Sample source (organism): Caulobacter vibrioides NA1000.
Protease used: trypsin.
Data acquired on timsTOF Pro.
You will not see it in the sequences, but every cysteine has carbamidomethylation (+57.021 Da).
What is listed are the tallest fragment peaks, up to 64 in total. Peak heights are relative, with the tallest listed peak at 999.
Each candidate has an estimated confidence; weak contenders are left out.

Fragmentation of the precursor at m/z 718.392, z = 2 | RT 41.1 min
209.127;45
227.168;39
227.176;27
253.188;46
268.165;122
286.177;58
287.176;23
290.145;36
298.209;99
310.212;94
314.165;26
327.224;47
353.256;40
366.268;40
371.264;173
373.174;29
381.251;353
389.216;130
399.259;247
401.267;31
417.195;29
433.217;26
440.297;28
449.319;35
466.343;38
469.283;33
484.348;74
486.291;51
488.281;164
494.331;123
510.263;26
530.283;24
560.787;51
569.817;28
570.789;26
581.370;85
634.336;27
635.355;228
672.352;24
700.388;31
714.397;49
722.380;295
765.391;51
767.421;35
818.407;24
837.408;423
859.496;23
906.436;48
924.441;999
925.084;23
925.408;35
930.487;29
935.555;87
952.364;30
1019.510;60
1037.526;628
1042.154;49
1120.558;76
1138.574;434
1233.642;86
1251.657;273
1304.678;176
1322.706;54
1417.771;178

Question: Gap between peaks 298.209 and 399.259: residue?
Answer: gap=101.050; residue=threonine (T); residue mass=101.048

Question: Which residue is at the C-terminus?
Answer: R, that is, arginine.

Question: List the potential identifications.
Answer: IALTLSDSFVVDR
How sure: 0.99
Other contenders: none

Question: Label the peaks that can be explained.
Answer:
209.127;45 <unknown>
227.168;39 <unknown>
227.176;27 <unknown>
253.188;46 <unknown>
268.165;122 <int. ALT-H2O>
286.177;58 <int. ALT>
287.176;23 <unknown>
290.145;36 <y(2)>
298.209;99 <b(3)>
310.212;94 <unknown>
314.165;26 <unknown>
327.224;47 <unknown>
353.256;40 <unknown>
366.268;40 <unknown>
371.264;173 <a(4)>
373.174;29 <unknown>
381.251;353 <b(4)-H2O>
389.216;130 <y(3)>
399.259;247 <b(4)>
401.267;31 <unknown>
417.195;29 <int. TLSD>
433.217;26 <unknown>
440.297;28 <unknown>
449.319;35 <unknown>
466.343;38 <unknown>
469.283;33 <unknown>
484.348;74 <unknown>
486.291;51 <unknown>
488.281;164 <y(4)>
494.331;123 <b(5)-H2O>
510.263;26 <y(9)-H2O++>
530.283;24 <unknown>
560.787;51 <y(10)-H2O++>
569.817;28 <unknown>
570.789;26 <unknown>
581.370;85 <b(6)-H2O>
634.336;27 <unknown>
635.355;228 <y(5)>
672.352;24 <unknown>
700.388;31 <unknown>
714.397;49 <b(7)>
722.380;295 <y(6)>
765.391;51 <unknown>
767.421;35 <unknown>
818.407;24 <unknown>
837.408;423 <y(7)>
859.496;23 <unknown>
906.436;48 <y(8)-H2O>
924.441;999 <y(8)>
925.084;23 <unknown>
925.408;35 <unknown>
930.487;29 <b(9)-H2O>
935.555;87 <unknown>
952.364;30 <unknown>
1019.510;60 <y(9)-H2O>
1037.526;628 <y(9)>
1042.154;49 <unknown>
1120.558;76 <y(10)-H2O>
1138.574;434 <y(10)>
1233.642;86 <y(11)-H2O>
1251.657;273 <y(11)>
1304.678;176 <y(12)-H2O>
1322.706;54 <y(12)>
1417.771;178 <unknown>

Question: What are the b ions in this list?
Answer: b3, b4 and b7.

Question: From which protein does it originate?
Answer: Fructokinase (CCNA_03849, A0A0H3CE85), residues 184 to 196.

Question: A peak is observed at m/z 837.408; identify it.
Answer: Identity of m/z 837.408: y(7) - the last 7 residues (DSFVVDR), charge 1+.